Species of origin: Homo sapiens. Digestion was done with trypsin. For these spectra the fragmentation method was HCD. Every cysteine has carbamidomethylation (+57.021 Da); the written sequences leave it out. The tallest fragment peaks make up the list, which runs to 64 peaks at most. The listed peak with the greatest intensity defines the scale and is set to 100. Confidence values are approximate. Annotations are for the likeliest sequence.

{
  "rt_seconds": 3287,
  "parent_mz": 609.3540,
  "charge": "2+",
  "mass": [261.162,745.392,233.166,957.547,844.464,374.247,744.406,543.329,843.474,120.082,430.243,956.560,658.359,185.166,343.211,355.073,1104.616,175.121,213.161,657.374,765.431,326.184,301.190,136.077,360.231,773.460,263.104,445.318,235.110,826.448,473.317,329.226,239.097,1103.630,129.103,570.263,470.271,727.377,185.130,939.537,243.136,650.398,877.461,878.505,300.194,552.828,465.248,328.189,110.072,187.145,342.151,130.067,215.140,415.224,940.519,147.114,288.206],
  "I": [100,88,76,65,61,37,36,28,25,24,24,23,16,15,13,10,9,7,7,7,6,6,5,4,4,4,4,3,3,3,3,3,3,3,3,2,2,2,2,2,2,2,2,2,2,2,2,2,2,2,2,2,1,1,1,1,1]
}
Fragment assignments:
175.12 → y1 +R
343.21 → y3 +PA
430.24 → y4 +S
543.33 → y5 +L
658.36 → y6 +N(deam)
745.39 → y7 +S
844.46 → y8 +V
957.55 → y9 +L
1104.62 → y10 +F
261.16 → b2 +IF
374.25 → b3 +L
473.32 → b4 +V
326.18 → y3-17
727.38 → y7-18
826.45 → y8-18
939.54 → y9-18
940.52 → y9-17
470.27 → y9-18^2+
657.37 → b6-18
233.17 → a2
445.32 → a4
185.17 → LV-28 internal
213.16 → LV internal
300.19 → LVS internal
360.23 → FLV internal
415.22 → LVSN(deam) internal
120.08 → imm F
Proposed sequence: IFLVSN(deam)LSPAR
Posterior probability: 0.99
Mods: deamidation on N6 | Elemental formula: C56H92N14O16 | Calculated mass: 1216.6816 Da | Protein: Interferon-inducible GTPase 5 (IRGC, Q6NXR0) | Location: 212-222 | Organism: Homo sapiens